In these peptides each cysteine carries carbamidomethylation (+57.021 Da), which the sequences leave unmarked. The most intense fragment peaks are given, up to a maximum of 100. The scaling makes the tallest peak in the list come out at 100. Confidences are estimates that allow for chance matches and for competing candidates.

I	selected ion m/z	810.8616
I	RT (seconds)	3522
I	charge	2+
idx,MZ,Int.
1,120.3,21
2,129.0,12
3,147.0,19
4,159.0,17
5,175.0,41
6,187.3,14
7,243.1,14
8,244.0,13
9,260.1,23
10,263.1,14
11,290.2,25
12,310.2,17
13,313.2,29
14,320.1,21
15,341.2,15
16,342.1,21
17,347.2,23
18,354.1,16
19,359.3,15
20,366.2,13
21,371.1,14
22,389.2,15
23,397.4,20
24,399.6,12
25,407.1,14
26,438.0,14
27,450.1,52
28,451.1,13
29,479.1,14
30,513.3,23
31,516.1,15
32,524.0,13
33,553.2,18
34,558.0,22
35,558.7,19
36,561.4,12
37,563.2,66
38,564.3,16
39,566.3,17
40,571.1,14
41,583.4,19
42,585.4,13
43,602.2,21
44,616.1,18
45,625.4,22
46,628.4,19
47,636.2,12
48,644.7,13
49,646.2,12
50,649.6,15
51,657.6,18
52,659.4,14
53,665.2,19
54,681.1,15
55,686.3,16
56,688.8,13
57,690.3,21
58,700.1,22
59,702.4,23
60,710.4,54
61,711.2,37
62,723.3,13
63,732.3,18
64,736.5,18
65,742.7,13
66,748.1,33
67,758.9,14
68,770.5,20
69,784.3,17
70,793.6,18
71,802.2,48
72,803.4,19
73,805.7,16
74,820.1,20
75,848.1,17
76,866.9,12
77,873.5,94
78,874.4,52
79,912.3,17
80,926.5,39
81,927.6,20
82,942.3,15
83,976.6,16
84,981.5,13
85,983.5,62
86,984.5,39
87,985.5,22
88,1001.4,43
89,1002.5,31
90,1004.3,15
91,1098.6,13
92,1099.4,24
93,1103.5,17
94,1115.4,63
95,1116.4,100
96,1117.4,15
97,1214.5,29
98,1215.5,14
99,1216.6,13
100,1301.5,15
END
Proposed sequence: FN[+0.9840]GSVNQYFLCDR (almost certain)
Calculated monoisotopic mass: 1619.7038 Da | Precursor mass error: +3.0 ppm | Intensity explained: 34% | Bond coverage: 11 of 12 | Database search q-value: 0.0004 | Observed mass: 1619.709 Da | Order not shown by the fragments: F1-N2
Ions assigned:
175.0,y(1)
290.2,y(2)
450.1,y(3)
563.2,y(4)
710.4,y(5)
873.5,y(6)
1001.4,y(7)
1115.4,y(8)
1214.5,y(9)
1301.5,y(10)
263.1,b(2)
320.1,b(3)
407.1,b(4)
748.1,b(7)
389.2,b(4)-H2O
602.2,b(6)-H2O
802.2,parent-H2O^2+
451.1,y(3) iso1
564.3,y(4) iso1
874.4,y(6) iso1
1002.5,y(7) iso1
1215.5,y(9) iso1

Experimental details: For digestion, trypsin was used. Run on Orbitrap Fusion, fragmented with HCD. Fragment tolerance: 0.5 m/z.